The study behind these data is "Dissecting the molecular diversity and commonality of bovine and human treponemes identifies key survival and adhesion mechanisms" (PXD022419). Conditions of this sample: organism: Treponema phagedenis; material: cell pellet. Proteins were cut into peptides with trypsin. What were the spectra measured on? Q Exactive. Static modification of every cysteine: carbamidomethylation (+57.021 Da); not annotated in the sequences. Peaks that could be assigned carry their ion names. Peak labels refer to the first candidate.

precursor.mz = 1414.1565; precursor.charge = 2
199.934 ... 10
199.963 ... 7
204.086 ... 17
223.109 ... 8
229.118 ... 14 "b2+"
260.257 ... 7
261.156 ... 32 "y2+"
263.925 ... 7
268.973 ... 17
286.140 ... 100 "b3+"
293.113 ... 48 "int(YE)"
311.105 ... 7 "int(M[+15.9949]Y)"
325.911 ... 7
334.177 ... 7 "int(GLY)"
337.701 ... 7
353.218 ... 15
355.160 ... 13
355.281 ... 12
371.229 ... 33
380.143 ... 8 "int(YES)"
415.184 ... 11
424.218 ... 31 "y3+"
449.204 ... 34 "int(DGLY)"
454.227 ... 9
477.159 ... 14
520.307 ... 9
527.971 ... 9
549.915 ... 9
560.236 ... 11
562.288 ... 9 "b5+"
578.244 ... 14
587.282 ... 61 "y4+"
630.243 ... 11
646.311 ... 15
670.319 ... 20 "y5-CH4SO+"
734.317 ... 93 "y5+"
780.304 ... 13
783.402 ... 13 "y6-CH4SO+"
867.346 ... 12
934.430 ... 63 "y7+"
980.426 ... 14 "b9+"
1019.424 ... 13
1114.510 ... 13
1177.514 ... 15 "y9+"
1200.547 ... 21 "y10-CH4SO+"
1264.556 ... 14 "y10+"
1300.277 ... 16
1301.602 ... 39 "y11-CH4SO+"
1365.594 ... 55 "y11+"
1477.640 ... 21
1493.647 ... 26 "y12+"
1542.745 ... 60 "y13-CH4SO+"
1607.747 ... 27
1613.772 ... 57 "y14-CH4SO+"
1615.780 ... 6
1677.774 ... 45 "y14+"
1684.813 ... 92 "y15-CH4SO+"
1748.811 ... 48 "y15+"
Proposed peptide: IDGLYESDSVAALQTSNESLM[+15.9949]YYNK (0.99)
PTMs: oxidation on M21 | Precursor mass error: +2.8 ppm | Order not shown by the fragments: I1-D2, L4-Y5, E6-S9, A12-L13, N17-E18, S19-L20, N24-K25